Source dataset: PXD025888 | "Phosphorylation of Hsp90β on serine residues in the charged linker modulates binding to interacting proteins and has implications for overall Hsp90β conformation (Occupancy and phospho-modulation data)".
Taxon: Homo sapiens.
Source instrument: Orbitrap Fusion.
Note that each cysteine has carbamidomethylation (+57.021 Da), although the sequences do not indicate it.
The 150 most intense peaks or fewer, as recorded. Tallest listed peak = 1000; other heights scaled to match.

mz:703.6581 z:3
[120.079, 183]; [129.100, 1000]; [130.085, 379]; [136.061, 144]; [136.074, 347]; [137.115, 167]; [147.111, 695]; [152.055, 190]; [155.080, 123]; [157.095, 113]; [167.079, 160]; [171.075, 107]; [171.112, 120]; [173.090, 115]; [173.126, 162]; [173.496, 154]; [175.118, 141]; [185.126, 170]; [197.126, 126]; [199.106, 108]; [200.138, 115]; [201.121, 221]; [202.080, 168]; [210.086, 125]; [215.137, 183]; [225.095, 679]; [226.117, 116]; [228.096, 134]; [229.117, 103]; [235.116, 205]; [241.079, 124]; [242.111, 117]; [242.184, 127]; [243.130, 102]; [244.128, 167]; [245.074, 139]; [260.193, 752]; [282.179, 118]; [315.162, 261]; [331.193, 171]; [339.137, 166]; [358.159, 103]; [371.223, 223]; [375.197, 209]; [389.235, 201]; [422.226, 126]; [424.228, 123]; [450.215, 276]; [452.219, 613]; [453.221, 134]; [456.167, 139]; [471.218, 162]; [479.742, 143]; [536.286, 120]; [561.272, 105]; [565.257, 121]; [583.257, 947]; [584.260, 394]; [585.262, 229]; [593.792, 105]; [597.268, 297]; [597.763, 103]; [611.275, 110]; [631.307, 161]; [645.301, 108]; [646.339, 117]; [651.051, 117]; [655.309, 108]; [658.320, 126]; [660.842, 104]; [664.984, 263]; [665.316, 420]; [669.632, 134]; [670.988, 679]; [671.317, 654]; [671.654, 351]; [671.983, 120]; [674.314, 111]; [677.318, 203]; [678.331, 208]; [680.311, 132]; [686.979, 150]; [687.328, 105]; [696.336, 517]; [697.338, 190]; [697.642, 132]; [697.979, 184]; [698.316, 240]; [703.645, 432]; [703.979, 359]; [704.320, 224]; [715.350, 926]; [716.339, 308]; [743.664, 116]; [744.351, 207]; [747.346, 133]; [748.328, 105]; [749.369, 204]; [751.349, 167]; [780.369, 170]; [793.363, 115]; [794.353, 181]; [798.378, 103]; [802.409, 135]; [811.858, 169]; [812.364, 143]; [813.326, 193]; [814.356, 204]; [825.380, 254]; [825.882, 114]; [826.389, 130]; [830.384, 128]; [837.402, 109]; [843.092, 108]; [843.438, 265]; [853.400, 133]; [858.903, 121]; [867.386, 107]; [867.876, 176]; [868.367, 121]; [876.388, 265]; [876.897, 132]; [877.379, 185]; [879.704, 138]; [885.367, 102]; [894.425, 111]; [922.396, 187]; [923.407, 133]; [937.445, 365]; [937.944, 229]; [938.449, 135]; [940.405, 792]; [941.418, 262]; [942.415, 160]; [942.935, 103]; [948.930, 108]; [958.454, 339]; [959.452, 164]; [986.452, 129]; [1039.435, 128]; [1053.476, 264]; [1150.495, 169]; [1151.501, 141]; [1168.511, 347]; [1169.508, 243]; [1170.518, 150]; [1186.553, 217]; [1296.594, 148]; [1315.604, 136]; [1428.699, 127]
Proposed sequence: HSNLMLEDLDKS[Phospho]QEEIK - 99%
Formula: C85H142N23O35PS; Precursor error: +1.3 ppm; Organism: Homo sapiens; Observed mass: 2107.952 Da
Peaks accounted for:
147.111: y1
260.193: y2
389.235: y3
646.339: y5
813.326: y6
471.218: y7++
942.935: y15++
986.452: y16++
225.095: b2
339.137: b3
452.219: b4
583.257: b5
696.336: b6
825.380: b7
940.405: b8
1053.476: b9
1168.511: b10
1296.594: b11
129.100: y1-H2O
130.085: y1-NH3
242.184: y2-H2O
371.223: y3-H2O
315.162: y5-NH3++
715.350: y6-H3PO4
843.438: y7-H3PO4
422.226: y7-H3PO4++
958.454: y8-H3PO4
1039.435: y8-NH3
479.742: y8-H3PO4++
536.286: y9-H3PO4++
593.792: y10-H3PO4++
1315.604: y11-H3PO4
658.320: y11-H3PO4++
1428.699: y12-H3PO4
780.369: y13-H3PO4++
877.379: y14-NH3++
937.445: y16-H3PO4++
565.257: b5-H2O
678.331: b6-H2O
922.396: b8-H2O
1150.495: b10-H2O
747.346: b13-H3PO4++
811.858: b14-H3PO4++
876.388: b15-H3PO4++
424.228: a4
670.988: precursor-H3PO4+++
697.642: precursor-H2O+++
703.645: precursor+++
201.121: int(DL-CO)
202.080: int(SN)
215.137: int(LE-CO)
229.117: int(DL)
243.130: int(LE)
244.128: int(DK)
245.074: int(ED)
358.159: int(LED)
453.221: b4 13C
584.260: b5 13C
585.262: b5 13C2
671.317: precursor-H3PO4+++ 13C
671.654: precursor-H3PO4+++ 13C2
671.983: precursor-H3PO4+++ 13C3
697.338: b6 13C
697.979: precursor-H2O+++ 13C
698.316: precursor-H2O+++ 13C2
703.979: precursor+++ 13C
704.320: precursor+++ 13C2
812.364: b14-H3PO4++ 13C
826.389: b7 13C
876.897: b15-H3PO4++ 13C
923.407: b8-H2O 13C
937.944: y16-H3PO4++ 13C
938.449: y16-H3PO4++ 13C2
941.418: b8 13C
942.415: b8 13C2
959.452: y8-H3PO4 13C
1151.501: b10-H2O 13C
1169.508: b10 13C
1170.518: b10 13C2